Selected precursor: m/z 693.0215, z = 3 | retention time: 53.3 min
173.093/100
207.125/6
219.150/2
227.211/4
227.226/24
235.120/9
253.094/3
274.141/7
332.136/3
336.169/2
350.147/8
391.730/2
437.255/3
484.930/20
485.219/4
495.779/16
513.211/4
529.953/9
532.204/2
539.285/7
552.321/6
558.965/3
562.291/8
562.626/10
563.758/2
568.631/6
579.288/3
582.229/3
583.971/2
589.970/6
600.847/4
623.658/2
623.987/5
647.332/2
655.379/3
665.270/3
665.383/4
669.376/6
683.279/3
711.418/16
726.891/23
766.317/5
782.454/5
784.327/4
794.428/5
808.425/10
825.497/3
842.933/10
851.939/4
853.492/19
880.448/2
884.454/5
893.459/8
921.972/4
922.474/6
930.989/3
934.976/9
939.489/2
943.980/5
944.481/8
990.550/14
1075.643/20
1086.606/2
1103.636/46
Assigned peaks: y2 at 173.093; y3 at 274.141; b6 at 711.418; b7 at 782.454; b7++ at 391.730; b8 at 853.492; b9 at 990.550; b9++ at 495.779; b10 at 1103.636; b10++ at 552.321; b11++ at 600.847; b12++ at 669.376; b13++ at 726.891; b14++ at 808.425; b15++ at 851.939; b10-NH3 at 1086.606; b15-H2O++ at 842.933; b16-H2O++ at 893.459; b17-H2O++ at 943.980; b17-NH3++ at 944.481; a8 at 825.497; a10 at 1075.643; int(PH-CO) at 207.125; int(PH) at 235.120; int(HD) at 253.094; int(PHD) at 350.147; int(PHDY) at 513.211
Rank 1: RVILNDAAHLPHDYSTTPG (confident)
Modified residues: none
Elemental formula: C91H141N27O29
Mass error: +1.8 ppm
Bond coverage: 12 of 18
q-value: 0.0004
Source protein: Eukaryotic translation initiation factor 4E-binding protein 1 (eif4ebp1, Q6PFS8)
Measured neutral mass: 2076.043 Da
Specificity: one end was not made by the enzyme

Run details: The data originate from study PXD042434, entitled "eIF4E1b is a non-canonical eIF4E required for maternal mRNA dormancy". Species: Danio rerio. The digesting enzyme was trypsin. Method used for fragmentation: HCD.